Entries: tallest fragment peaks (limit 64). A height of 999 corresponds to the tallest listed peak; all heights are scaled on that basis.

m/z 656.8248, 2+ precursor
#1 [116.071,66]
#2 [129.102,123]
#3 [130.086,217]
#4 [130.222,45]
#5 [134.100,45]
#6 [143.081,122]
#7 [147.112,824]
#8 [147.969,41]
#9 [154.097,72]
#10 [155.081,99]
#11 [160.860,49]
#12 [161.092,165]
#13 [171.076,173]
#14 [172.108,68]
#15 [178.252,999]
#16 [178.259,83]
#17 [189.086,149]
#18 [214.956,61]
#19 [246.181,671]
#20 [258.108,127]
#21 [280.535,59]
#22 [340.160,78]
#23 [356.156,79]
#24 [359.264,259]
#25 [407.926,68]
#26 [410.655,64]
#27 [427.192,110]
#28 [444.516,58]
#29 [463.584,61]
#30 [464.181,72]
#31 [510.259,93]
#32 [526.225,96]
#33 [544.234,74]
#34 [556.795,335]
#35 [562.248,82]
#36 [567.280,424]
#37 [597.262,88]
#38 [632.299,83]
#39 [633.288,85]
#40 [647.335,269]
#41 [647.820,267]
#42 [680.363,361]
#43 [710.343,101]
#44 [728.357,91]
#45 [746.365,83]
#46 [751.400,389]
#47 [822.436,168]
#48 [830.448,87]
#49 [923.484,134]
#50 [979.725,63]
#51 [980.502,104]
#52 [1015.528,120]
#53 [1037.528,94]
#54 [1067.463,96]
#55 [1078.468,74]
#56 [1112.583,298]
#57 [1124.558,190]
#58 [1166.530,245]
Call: STSGGTAALGC[+47.9847]LVK
Assignment confidence: 0.90
PTMs: trioxidation on C11
Elemental formula: C52H93N15O22S
Calculated monoisotopic mass: 1311.6340 Da
Explained intensity: 60%
Cleavages seen: 12 of 13
Neutral mass: 1311.635 Da
Ions assigned:
* 147.11 = y1
* 246.18 = y2
* 359.26 = y3
* 510.26 = y4
* 567.28 = y5
* 680.36 = y6
* 751.40 = y7
* 822.44 = y8
* 923.48 = y9
* 980.50 = y10
* 1037.53 = y11
* 1124.56 = y12
* 189.09 = b2
* 562.25 = b7
* 633.29 = b8
* 746.37 = b9
* 1067.46 = b12
* 1166.53 = b13
* 129.10 = y1-H2O
* 130.09 = y1-NH3
* 171.08 = b2-H2O
* 258.11 = b3-H2O
* 544.23 = b7-H2O
* 728.36 = b9-H2O
* 161.09 = a2
* 647.82 = precursor-H2O^2+
* 143.08 = int(AA)

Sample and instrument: Sample origin: Homo sapiens. For digestion, trypsin was used. MS instrument: Orbitrap Fusion Lumos | fragmentation: HCD.